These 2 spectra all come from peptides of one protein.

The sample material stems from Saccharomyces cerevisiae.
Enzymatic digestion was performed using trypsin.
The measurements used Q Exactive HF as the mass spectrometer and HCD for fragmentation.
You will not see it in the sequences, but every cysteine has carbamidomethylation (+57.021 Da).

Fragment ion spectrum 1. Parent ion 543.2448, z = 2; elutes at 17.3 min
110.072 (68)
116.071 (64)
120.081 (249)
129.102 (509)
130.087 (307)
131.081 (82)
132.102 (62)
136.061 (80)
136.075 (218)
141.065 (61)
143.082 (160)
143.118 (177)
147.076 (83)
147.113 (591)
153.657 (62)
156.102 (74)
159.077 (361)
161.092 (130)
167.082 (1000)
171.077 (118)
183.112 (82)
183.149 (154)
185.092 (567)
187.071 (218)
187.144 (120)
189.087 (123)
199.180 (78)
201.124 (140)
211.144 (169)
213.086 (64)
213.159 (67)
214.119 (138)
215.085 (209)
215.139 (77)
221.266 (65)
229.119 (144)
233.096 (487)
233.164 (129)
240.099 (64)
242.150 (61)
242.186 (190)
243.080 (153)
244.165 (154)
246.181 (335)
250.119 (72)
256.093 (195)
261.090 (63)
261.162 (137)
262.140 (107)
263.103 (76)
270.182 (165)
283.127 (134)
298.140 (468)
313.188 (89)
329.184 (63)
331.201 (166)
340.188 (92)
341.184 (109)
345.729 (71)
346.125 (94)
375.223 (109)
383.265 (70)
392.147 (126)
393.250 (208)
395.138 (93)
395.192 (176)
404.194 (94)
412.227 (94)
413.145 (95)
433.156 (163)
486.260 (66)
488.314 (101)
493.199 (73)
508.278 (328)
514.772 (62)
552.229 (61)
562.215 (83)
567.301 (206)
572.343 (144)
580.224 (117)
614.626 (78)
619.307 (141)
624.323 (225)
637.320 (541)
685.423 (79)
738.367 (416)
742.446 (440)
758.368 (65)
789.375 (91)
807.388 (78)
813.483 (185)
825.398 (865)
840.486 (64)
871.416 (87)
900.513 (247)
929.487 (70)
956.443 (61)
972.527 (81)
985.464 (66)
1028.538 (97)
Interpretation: EMSTEDFVK, 0.99
Peak annotations:
120.08 → Imm-F
129.10 → y1-H2O
130.09 → y1-NH3
147.11 → y1
233.10 → a2
243.08 → b2-H2O
246.18 → y2
261.09 → b2
346.13 → internal TED
392.15 → internal EDF
393.25 → y3
404.19 → y7-H2O++
433.16 → internal STED
508.28 → y4
619.31 → y5-H2O
637.32 → y5
738.37 → y6
807.39 → y7-H2O
825.40 → y7
956.44 → y8

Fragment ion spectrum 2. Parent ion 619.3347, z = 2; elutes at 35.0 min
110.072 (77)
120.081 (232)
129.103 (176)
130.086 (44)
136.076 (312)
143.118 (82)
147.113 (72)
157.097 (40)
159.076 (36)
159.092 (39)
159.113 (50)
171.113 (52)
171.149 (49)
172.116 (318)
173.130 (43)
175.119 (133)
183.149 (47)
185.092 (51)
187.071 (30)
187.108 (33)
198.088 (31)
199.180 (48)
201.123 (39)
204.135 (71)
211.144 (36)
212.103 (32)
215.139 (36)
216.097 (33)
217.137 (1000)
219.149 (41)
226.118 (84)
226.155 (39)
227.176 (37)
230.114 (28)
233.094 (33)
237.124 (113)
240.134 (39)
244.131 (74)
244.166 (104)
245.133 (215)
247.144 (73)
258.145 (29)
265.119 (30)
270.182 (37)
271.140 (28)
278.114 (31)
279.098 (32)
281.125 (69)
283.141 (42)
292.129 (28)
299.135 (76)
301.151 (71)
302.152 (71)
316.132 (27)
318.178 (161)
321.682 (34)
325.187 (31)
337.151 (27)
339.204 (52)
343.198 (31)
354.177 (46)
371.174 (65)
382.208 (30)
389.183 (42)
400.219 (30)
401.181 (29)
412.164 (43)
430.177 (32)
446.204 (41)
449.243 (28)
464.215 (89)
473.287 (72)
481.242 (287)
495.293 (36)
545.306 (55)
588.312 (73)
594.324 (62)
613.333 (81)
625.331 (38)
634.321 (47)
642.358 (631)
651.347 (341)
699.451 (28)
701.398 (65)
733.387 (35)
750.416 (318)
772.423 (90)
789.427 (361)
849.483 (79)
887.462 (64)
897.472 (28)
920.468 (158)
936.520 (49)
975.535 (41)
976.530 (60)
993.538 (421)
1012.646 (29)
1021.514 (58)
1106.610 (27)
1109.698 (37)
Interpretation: MIGSVVGIYNGK, 0.99
Peak annotations:
129.10 → y1-H2O
130.09 → y1-NH3
136.08 → Imm-Y
143.12 → internal IG-CO
147.11 → y1
157.10 → internal VG
171.11 → internal IG
187.11 → y2-NH3
204.14 → y2
217.14 → a2
226.12 → internal GSV-H2O
240.13 → internal IGS-H2O
244.13 → internal GSV
245.13 → b2
258.15 → internal IGS
270.18 → internal VGI
278.11 → internal YN
301.15 → y3-NH3
302.15 → b3
318.18 → y3
343.20 → internal GSVV
371.17 → b4-H2O
389.18 → b4
464.22 → y4-NH3
481.24 → y4
545.31 → y11-NH3++
594.32 → y5
634.32 → y6-NH3
651.35 → y6
733.39 → y7-NH3
750.42 → y7
849.48 → y8
936.52 → y9
975.54 → y10-H2O
993.54 → y10
1106.61 → y11

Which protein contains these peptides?
Small ribosomal subunit protein uS19 (RPS15, Q01855).

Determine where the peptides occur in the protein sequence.
EMSTEDFVK (27-35), MIGSVVGIYNGK (89-100).

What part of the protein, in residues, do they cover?
21/142 residues (15%).